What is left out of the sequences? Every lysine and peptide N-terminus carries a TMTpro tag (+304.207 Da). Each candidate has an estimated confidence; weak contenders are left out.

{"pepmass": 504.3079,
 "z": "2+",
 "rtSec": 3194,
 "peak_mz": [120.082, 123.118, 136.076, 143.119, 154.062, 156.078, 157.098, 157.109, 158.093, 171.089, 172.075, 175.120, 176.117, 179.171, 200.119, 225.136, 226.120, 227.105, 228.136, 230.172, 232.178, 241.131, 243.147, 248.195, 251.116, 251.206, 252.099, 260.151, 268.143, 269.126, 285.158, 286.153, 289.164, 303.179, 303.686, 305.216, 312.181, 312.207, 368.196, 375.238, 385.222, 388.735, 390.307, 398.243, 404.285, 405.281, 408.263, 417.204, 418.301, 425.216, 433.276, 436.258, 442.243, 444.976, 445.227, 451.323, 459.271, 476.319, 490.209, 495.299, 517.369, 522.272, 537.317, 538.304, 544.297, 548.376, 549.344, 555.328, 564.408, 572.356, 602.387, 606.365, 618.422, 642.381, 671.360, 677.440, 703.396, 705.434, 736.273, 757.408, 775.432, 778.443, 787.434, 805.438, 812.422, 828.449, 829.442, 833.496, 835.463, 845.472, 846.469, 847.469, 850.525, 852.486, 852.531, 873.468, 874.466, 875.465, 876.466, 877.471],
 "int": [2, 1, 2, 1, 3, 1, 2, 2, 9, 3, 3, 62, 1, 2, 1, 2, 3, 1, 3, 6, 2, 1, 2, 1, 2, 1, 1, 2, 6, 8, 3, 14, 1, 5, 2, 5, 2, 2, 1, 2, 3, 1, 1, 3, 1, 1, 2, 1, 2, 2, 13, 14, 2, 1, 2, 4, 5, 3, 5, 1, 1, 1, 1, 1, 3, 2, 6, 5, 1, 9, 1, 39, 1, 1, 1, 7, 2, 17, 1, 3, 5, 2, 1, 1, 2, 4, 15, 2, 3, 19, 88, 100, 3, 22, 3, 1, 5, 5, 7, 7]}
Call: MLGVGAR, 0.50; or MLVGGAR, 0.25
Peak labels (top candidate): 175.12 [y1 +R]; 303.18 [y3 +GA]; 459.27 [y5 +GV]; 572.36 [y6 +L]; 436.26 [b1 +M]; 549.34 [b2 +L]; 606.37 [b3 +G]; 705.43 [b4 +V]; 833.50 [b6 +GA]; 157.11 [y1-H2O]; 158.09 [y1-NH3]; 286.15 [y3-NH3]; 385.22 [y4-NH3]; 442.24 [y5-NH3]; 555.33 [y6-NH3]; 408.26 [a1]; 677.44 [a4]; 495.30 [precursor-H2O²⁺]; 228.14 [internal VGA]; 285.16 [internal GVGA]; 305.22 [cleaved tag]

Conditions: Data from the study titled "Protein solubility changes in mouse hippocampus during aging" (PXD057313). organism=Mus musculus. Sample conditions: run type: fraction series; material: hippocampus; fraction: 6. Proteins were subjected to digestion with trypsin. Spectra from Orbitrap Exploris 480, fragmentation method HCD.